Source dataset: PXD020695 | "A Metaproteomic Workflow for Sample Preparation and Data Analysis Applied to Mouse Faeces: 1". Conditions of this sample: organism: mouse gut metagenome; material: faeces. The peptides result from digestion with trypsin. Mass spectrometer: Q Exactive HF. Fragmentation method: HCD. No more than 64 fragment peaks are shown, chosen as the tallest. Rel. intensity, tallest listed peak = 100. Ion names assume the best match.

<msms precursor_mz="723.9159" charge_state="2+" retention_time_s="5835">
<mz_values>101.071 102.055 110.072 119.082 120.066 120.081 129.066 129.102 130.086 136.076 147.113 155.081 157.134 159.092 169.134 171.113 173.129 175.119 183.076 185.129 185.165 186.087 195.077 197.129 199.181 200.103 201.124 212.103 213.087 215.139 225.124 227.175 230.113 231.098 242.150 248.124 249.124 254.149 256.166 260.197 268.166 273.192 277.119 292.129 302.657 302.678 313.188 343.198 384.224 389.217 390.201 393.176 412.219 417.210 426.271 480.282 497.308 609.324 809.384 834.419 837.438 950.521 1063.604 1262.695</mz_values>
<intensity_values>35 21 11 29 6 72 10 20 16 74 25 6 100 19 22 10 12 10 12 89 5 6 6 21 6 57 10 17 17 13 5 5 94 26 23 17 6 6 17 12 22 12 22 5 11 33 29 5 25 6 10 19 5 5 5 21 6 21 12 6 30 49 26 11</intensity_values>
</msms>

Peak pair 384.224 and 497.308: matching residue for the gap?
The residue mass of leucine or isoleucine (L/I) is 113.084, which matches the gap of 113.084.

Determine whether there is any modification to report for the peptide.
Nope.

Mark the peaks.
{"immonium Q": 101.07, "immonium E": 102.06, "y_1-H2O": 129.10, "y_1-NH3": 130.09, "immonium Y": 136.08, "y_1": 147.11, "a_2": 157.13, "b_2": 185.13, "b_3": 256.17, "y_2": 260.20, "int(IAQ)": 313.19, "b_4": 384.22, "int(IAQI)": 426.27, "y_4": 480.28, "b_5": 497.31, "y_5": 609.32, "y_7": 837.44, "y_8": 950.52, "y_9": 1063.60, "y_11": 1262.70}

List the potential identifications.
AIAQILLDEGYIK (near certain)